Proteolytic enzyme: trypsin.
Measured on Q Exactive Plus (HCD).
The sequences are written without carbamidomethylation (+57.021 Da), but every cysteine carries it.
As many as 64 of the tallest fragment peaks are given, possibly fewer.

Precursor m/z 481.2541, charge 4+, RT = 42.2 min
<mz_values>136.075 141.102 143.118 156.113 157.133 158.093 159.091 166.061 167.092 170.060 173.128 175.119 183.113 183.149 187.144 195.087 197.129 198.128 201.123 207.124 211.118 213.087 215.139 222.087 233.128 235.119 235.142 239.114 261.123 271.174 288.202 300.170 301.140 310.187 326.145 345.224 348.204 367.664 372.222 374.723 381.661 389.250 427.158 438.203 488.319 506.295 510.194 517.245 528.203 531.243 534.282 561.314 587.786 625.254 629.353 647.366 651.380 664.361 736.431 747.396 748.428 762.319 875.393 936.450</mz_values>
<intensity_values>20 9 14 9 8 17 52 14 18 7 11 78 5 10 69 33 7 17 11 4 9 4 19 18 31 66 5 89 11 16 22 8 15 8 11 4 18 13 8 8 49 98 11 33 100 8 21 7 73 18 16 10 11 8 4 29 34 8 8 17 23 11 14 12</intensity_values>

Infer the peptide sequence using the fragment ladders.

For the precursor at m/z 481.2541 in charge state 4+, the neutral mass is 1920.987 Da.

y ladder from the C-terminus, baseline water + proton = 19.018:
y1 175.119: +156.101 = R
y2 288.202: +113.083 = L/I
y3 389.250: +101.048 = T
y4 488.319: +99.069 = V
y5 651.380: +163.061 = Y
y6 748.428: +97.048 = P
The last y ion falls 1173.57 short of MH+, which corresponds to residues left unassigned

The b ions, taken from the N-terminus, build up from a proton (1.007):
b2 239.114: +238.107 = a mass that would fit H + T
b3 326.145: +87.031 = S
b5 528.203: +202.058 = a mass that would fit A + M, or D + S
b6 625.254: +97.051 = P
b7 762.319: +137.065 = H
b8 875.393: +113.074 = L/I

From b 875.393, y 748.428 and the neutral mass: 299.18 = a mass that would fit L/I + W

What the steps support is (238.107 Da)S(202.058 Da)PHL(299.18 Da)PYVTLR; they leave the rest open. L is written for L/I.

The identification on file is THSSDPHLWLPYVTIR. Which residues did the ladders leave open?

- TH: calculated 238.107, observed 238.107
- SD: calculated 202.059, observed 202.058
- WL: calculated 299.163, observed 299.18
Total: 1920.985 Da calculated, 1920.987 Da from the precursor.

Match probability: 99%
Assigned peaks:
* 175.119 = y1
* 288.202 = y2
* 389.250 = y3
* 488.319 = y4
* 651.380 = y5
* 748.428 = y6
* 374.723 = y6^2
* 239.114 = b2
* 326.145 = b3
* 528.203 = b5
* 625.254 = b6
* 762.319 = b7
* 381.661 = b7^2
* 875.393 = b8
* 438.203 = b8^2
* 531.243 = b9^2
* 587.786 = b10^2
* 158.093 = y1-NH3
* 271.174 = y2-NH3
* 372.222 = y3-NH3
* 510.194 = b5-H2O
* 211.118 = a2
* 173.128 = int. VT-CO
* 183.113 = int. VT-H2O
* 187.144 = int. TI-CO
* 197.129 = int. TI-H2O
* 201.123 = int. VT
* 207.124 = int. PH-CO
* 213.087 = int. DP
* 215.139 = int. TI
* 233.128 = int. PY-CO
* 235.119 = int. PH
* 261.123 = int. PY
* 300.170 = int. LW
* 348.204 = int. PHL
* 427.158 = int. HSSD
* 534.282 = int. PHLW
* 647.366 = int. PHLWL
* 136.075 = immonium Y
* 159.091 = immonium W